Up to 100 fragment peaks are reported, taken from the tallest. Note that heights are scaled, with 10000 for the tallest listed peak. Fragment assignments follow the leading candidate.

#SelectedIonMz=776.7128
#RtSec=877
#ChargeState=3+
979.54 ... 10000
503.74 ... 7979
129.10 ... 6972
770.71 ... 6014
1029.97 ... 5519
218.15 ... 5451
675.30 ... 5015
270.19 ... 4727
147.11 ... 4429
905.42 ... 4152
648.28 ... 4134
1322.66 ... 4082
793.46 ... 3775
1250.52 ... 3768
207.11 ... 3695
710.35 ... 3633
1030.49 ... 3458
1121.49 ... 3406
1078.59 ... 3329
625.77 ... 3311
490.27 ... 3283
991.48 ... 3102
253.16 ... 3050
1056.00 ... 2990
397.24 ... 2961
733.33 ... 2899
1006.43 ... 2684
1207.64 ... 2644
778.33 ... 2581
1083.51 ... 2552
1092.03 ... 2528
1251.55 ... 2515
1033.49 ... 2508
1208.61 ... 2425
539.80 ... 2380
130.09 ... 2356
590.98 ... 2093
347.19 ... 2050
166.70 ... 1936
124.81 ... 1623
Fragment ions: y1 = 147.11, y2 = 218.15, y3 = 347.19, y6 = 648.28, y8 = 905.42, y9²⁺ = 503.74, y10 = 1121.49, y11 = 1250.52, y11²⁺ = 625.77, y12²⁺ = 675.30, y21²⁺ = 1029.97, b2 = 270.19, b9 = 793.46, b9²⁺ = 397.24, b11 = 979.54, b11²⁺ = 490.27, b12 = 1078.59, b12²⁺ = 539.80, b13 = 1207.64, b14 = 1322.66, b20²⁺ = 991.48, b21²⁺ = 1056.00, y1-H2O = 129.10, y1-NH3 = 130.09, b2-NH3 = 253.16, parent-H2O³⁺ = 770.71
What it could be:
1. LRPGALGGAADVEDTKEGEDEAK (prob. 0.99)
Calculated mass: 2327.1241 Da; Intensity explained: 75%; Backbone bonds with an ion: 11 of 22; Observed mass: 2327.117 Da; Stretches of unproven order: L1-R2, P3-A9, A10-D11, K16-E17, G18-D20

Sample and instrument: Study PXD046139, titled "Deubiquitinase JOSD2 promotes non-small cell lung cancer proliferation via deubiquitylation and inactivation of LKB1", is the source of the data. The sample originates from Homo sapiens. Protein digestion was performed with trypsin. Tandem mass spectra were obtained on Q Exactive Plus by means of HCD fragmentation.